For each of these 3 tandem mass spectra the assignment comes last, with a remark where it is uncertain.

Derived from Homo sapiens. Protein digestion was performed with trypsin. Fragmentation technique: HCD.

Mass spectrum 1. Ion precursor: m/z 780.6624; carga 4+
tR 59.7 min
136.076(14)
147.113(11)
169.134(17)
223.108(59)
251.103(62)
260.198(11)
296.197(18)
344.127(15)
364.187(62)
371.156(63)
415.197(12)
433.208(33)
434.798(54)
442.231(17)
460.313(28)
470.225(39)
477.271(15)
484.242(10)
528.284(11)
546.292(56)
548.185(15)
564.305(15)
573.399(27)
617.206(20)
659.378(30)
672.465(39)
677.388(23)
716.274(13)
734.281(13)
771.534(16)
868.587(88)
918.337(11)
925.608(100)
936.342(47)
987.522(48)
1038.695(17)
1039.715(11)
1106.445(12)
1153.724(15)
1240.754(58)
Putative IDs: {"SYLLSLPTGDVPMDGM(ox)SVSDLGPVVLSLLK": "50%", "SYLLSLPTGDVPM(ox)DGMSVSDLGPVVLSLLK": "45%"}
Protein match: NmrA-like family domain-containing protein 1 (NMRAL1, Q9HBL8)
Fragment matches for the first candidate:
  147.113 y1 +K
  260.198 y2 +L
  460.313 y4 +SL
  573.399 y5 +L
  672.465 y6 +V
  771.534 y7 +V
  868.587 y8 +P
  434.798 y8^2
  925.608 y9 +G
  1038.695 y10 +L
  1153.724 y11 +D
  1240.754 y12 +S
  987.522 y19^2
  251.103 b2 +SY
  364.187 b3 +L
  477.271 b4 +L
  564.305 b5 +S
  677.388 b6 +L
  546.292 b5-H2O
  659.378 b6-H2O
  223.108 a2
  296.197 internal PVV
  344.127 internal PMD
  371.156 internal PTGD
  470.225 internal PTGDV
  548.185 internal PMDGM(ox)
  136.076 immonium Y

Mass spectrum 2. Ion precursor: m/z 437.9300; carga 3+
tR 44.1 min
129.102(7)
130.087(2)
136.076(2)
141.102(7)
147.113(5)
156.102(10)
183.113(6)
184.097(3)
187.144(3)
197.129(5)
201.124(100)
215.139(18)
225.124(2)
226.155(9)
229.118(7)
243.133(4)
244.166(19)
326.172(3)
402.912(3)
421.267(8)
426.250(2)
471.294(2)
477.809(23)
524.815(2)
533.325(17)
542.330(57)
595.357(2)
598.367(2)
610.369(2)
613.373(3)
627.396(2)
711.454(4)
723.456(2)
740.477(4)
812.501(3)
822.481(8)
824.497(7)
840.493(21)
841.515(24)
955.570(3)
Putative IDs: {"DIELTLRLNPK": "90%"}
Elemental formula: C58H102N16O18
Protein match: NmrA-like family domain-containing protein 1 (NMRAL1, Q9HBL8)
Fragment matches:
  147.113 y1 +K
  244.166 y2 +P
  471.294 y4 +LN
  627.396 y5 +R
  740.477 y6 +L
  421.267 y7^2 +T
  477.809 y8^2 +L
  542.330 y9^2 +E
  229.118 b2 +DI
  129.102 y1-H2O
  130.087 y1-NH3
  226.155 y2-H2O
  610.369 y5-NH3
  723.456 y6-NH3
  824.497 y7-NH3
  533.325 y9-H2O^2
  201.124 a2
  187.144 internal LT-CO
  197.129 internal LT-H2O
  215.139 internal LT
  225.124 internal IE-H2O
  243.133 internal IE

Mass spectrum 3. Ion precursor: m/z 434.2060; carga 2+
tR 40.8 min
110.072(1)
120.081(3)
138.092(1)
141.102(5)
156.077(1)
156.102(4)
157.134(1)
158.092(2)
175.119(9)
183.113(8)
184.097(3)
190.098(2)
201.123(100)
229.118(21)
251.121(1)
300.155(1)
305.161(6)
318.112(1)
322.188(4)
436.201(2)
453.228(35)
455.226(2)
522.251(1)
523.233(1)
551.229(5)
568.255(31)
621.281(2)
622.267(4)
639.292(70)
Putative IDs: {"DLAN(deam)MFR": "99%"}
Elemental formula: C37H58N10O12S
Protein match: NmrA-like family domain-containing protein 1 (NMRAL1, Q9HBL8)
Fragment matches:
  175.119 y1 +R
  322.188 y2 +F
  453.228 y3 +M
  568.255 y4 +N(deam)
  639.292 y5 +A
  229.118 b2 +DL
  300.155 b3 +A
  158.092 y1-NH3
  305.161 y2-NH3
  436.201 y3-NH3
  551.229 y4-NH3
  622.267 y5-NH3
  201.123 a2
  318.112 internal AN(deam)M
  120.081 immonium F